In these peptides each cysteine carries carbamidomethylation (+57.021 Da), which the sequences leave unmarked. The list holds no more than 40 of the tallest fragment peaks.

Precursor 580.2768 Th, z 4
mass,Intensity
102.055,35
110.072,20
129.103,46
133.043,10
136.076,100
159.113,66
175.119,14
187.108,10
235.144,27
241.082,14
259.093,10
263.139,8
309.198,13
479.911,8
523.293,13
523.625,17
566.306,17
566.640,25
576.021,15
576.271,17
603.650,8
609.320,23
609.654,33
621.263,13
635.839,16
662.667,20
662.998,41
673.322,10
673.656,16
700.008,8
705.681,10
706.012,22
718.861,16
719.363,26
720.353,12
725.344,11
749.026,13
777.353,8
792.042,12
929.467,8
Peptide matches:
1. KEQYSCDHPPASWDWRKK - weak, 60%
2. anything else - weak, 40%
Measured neutral mass: 2317.078 Da
Assigned peaks:
  102.055 imm E
  110.072 imm H
  129.103 y1-18
  133.043 imm C(cam)
  136.076 imm Y
  309.198 y4(2+)
  576.021 precursor-17(4+)
  576.271 precursor-17(4+) 13C
  635.839 y10(2+)

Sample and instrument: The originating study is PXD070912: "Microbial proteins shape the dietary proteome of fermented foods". Conditions of this sample: material: tempeh; extract: SDS lysate, S-Trap tryptic peptides. Digestion was done with trypsin. Instrument: Orbitrap Exploris 480, HCD.